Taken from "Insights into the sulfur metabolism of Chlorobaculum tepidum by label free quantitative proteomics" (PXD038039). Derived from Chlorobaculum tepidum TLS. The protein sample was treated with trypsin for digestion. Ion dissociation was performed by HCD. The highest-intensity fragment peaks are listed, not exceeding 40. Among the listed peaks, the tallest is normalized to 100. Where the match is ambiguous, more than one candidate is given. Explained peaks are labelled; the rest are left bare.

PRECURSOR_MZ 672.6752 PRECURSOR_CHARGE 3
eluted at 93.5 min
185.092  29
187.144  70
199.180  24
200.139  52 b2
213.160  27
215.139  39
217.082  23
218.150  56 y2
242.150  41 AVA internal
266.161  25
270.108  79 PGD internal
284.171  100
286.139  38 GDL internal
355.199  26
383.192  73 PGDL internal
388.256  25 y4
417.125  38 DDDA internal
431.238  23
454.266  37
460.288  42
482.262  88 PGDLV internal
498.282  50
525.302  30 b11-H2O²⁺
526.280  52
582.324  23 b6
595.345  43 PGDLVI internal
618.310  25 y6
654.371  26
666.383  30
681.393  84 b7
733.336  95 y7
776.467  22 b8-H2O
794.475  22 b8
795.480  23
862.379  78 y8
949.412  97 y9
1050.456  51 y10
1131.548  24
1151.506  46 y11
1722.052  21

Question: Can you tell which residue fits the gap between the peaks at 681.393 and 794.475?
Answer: It works out to 113.082, which fits leucine or isoleucine (L/I) (residue mass 113.084).

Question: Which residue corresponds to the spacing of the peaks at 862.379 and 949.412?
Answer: gap=87.033; residue=serine (S); residue mass=87.032

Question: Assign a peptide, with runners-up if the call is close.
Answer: AKPGDLVIATTSEDDDAVAK
Reliability: 99%
Also possible: nothing close

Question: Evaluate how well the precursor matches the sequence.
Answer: Computed m/z 672.6759, giving -1.0 ppm error.

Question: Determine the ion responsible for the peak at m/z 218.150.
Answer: That's y2 at m/z 218.150, in other words the last 2 residues (AK), charge 1+.

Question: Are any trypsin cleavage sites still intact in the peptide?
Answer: Count: 0.